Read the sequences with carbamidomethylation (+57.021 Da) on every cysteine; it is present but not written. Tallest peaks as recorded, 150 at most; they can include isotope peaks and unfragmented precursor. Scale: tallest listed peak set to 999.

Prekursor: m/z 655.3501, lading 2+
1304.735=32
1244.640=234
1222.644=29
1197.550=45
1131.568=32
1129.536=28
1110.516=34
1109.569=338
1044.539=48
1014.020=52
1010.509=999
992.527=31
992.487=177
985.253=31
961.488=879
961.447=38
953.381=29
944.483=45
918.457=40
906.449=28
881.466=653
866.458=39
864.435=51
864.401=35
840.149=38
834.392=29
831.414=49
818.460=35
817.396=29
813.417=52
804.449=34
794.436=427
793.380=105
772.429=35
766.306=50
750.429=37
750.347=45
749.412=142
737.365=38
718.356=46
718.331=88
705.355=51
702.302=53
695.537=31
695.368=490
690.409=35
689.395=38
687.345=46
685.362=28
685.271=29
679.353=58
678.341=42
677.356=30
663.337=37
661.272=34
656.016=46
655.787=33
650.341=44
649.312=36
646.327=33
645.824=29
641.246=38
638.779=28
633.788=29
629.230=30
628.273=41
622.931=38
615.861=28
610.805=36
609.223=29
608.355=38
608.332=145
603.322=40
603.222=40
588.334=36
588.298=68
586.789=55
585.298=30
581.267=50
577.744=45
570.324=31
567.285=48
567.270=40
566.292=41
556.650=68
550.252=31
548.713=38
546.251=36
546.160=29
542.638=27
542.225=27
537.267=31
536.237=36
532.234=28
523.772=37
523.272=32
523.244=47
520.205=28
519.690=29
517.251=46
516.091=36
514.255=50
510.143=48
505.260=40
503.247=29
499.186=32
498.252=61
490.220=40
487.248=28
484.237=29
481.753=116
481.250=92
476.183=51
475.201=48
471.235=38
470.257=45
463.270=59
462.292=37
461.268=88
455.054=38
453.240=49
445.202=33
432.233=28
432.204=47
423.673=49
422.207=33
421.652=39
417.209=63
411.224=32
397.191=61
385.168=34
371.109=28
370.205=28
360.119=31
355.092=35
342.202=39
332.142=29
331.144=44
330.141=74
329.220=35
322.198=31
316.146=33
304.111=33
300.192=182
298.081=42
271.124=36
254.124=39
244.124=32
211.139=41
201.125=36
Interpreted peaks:
  461.27 y4
  608.33 y5 +F
  695.37 y6 +S
  794.44 y7 +V
  881.47 y8 +S
  1010.51 y9 +E
  1109.57 y10 +V
  1222.64 y11 +L
  201.13 b2 +SL
  300.19 b3 +V
  244.12 y2-NH3
  677.36 y6-H2O
  678.34 y6-NH3
  864.44 y8-NH3
  432.23 y8-H2O²⁺
  992.49 y9-H2O
  603.32 y11-NH3²⁺
  411.22 b4-H2O
  498.25 b5-H2O
  831.41 b8-H2O
  918.46 b9-H2O
  316.15 VES internal
  342.20 LVE internal
Hits:
* SLVESVSFSLNK | confident, 99%
Formula: C58H96N14O20
Calculated monoisotopic mass: 1308.6925 Da
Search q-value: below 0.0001
Source protein: inorganic diphosphatase (PPA2, A0A3Q1LXA8)
Position in protein: 317-328
Protein's organism: Bos taurus
Neutral mass: 1308.686 Da
Residues the ladder does not order: S9-K12

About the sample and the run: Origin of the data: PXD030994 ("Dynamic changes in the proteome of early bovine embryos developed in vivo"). The biological material was derived from Bos taurus. Sample conditions: strain: Holstein (donor dams); material: pooled embryos; setting: developed in vivo; time: blastocyst. For digestion, trypsin was used. Run on timsTOF Pro.